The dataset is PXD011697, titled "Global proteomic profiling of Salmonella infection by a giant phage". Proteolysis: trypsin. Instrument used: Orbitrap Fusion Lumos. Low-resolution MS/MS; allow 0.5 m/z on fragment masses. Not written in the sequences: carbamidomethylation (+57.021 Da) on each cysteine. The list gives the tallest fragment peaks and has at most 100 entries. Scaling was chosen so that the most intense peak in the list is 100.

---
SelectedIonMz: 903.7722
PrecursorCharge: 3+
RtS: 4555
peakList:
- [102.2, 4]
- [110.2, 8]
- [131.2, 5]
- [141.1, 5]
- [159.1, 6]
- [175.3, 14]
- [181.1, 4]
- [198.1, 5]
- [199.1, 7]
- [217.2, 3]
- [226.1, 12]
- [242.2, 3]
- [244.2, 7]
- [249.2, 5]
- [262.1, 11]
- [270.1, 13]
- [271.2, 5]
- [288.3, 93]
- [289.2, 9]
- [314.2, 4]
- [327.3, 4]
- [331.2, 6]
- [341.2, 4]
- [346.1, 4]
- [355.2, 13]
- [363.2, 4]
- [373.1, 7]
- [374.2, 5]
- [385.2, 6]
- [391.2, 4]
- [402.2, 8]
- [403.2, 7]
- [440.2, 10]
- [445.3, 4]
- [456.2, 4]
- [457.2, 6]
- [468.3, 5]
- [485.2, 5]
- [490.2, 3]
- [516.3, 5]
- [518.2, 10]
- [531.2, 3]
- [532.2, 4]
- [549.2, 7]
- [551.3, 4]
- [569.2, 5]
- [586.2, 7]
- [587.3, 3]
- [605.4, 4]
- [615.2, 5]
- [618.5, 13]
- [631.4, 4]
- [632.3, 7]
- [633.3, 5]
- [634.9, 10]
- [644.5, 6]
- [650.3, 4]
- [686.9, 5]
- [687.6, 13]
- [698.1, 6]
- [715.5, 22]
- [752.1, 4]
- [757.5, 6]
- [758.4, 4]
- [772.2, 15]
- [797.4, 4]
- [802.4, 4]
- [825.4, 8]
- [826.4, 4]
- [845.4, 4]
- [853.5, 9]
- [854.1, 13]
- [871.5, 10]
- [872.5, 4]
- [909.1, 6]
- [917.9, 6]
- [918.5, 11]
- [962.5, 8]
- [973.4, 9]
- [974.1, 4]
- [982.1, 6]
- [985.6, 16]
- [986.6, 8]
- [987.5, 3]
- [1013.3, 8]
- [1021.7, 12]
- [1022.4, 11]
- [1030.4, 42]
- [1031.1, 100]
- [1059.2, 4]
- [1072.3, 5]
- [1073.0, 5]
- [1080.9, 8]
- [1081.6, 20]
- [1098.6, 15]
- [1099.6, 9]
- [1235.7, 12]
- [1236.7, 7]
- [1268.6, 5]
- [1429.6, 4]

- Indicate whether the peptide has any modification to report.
  Yes, namely oxidation on M5.

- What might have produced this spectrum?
  ASENM[+15.9949]TPQEYIGHHLNNLQLDLR
Match confidence: 99%
Not ruled out: none

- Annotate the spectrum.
  imm H at 110.2 | a_2 at 131.2 | b_2-H2O at 141.1 | b_2 at 159.1 | y_1 at 175.3 | b_3-H2O at 270.1 | y_2 at 288.3 | b_4 at 402.2 | y_4 at 516.3 | b_5-H2O at 531.2 | b_5-NH3 at 532.2 | b_5 at 549.2 | y_10++ at 618.5 | y_5 at 644.5 | b_6 at 650.3 | y_12++ at 715.5 | y_6 at 757.5 | y_6 13C at 758.4 | y_13++ at 772.2 | y_14++ at 853.5 | y_7 at 871.5 | y_7 13C at 872.5 | y_16++ at 982.1 | y_8 at 985.6 | y_8 13C at 986.6 | y_17-H2O++ at 1021.7 | y_17++ at 1030.4 | y_18++ at 1080.9 | y_9 at 1098.6 | y_9 13C at 1099.6 | y_10 at 1235.7 | y_10 13C at 1236.7

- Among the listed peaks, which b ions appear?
  b2, b4, b5 and b6.